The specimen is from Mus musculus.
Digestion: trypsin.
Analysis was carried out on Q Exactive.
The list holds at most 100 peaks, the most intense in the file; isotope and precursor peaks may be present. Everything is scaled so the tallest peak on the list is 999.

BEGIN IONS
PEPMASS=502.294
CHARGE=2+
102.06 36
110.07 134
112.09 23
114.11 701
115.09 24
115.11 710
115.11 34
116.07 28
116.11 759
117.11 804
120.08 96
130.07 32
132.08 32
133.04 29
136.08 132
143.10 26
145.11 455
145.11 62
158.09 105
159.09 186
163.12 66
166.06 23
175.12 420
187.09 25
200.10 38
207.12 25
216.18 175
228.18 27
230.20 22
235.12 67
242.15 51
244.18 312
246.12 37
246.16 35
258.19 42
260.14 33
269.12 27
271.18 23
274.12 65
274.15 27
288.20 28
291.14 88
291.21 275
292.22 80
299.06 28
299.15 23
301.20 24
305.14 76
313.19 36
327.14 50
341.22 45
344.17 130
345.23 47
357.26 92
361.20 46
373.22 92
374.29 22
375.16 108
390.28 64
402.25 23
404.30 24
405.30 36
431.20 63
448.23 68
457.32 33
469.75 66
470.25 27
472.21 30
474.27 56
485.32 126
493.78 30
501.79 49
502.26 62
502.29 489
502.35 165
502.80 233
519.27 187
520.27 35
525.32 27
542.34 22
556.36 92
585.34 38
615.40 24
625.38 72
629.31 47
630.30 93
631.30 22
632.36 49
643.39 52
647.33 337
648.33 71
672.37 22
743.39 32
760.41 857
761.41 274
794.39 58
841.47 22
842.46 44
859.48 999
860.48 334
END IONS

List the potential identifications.
[iTRAQ4plex]-VIQASWR (confidence 0.99)

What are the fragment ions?
- 112.09: Imm-R-17
- 114.11: reporter
- 115.11: reporter
- 115.11: reporter
- 116.11: reporter
- 117.11: reporter
- 145.11: cleaved tag
- 158.09: y1-17
- 159.09: Imm-W
- 175.12: y1
- 200.10: internal QA
- 216.18: a1
- 242.15: internal IQ
- 244.18: b1
- 246.12: internal SW-28
- 260.14: y4^2
- 274.12: internal SW
- 313.19: internal IQA
- 344.17: y2-17
- 357.26: b2
- 361.20: y2
- 431.20: y3-17
- 448.23: y3
- 457.32: a3
- 485.32: b3
- 493.78: p-17^2
- 502.29: p^2
- 502.80: p^2 isotope
- 519.27: y4
- 520.27: y4 isotope
- 556.36: b4
- 625.38: b5-18
- 629.31: y5-18
- 630.30: y5-17
- 631.30: y5-17 isotope
- 643.39: b5
- 647.33: y5
- 648.33: y5 isotope
- 743.39: y6-17
- 760.41: y6
- 761.41: y6 isotope

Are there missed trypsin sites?
There are none.